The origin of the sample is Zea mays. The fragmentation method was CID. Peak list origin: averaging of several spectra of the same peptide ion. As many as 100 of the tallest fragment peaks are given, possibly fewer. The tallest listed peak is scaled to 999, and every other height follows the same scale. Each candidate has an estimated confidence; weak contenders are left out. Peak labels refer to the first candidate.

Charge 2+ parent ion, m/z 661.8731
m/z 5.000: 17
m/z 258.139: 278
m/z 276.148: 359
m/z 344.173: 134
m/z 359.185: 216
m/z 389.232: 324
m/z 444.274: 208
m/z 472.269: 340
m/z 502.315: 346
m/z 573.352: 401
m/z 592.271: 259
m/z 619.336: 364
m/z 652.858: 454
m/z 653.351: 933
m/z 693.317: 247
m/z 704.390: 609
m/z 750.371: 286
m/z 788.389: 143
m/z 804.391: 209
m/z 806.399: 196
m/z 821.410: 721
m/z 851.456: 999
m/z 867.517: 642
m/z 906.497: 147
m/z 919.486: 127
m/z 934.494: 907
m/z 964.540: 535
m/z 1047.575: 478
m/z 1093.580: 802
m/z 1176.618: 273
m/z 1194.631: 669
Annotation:
258.139: y2-H2O
276.148: y2
344.173: internal-TEL
359.185: b3
389.232: y3
444.274: a4
472.269: b4
502.315: y4
573.352: y5
619.336: b5
652.858: precursor-H2O²⁺
653.351: precursor-NH3²⁺
704.390: y6
750.371: b6
804.391: b7-NH3
821.410: b7
851.456: y7
906.497: a8
934.494: b8
964.540: y8
1047.575: b9
1093.580: y9
1176.618: b10
1194.631: y10
Putative peptide: KTELFMALIEK (confident)
Chemical formula: C61H103N13O17S; Theoretical neutral mass: 1321.7316 Da; Share of listed intensity explained: 87%; Residues whose order the peaks leave open: none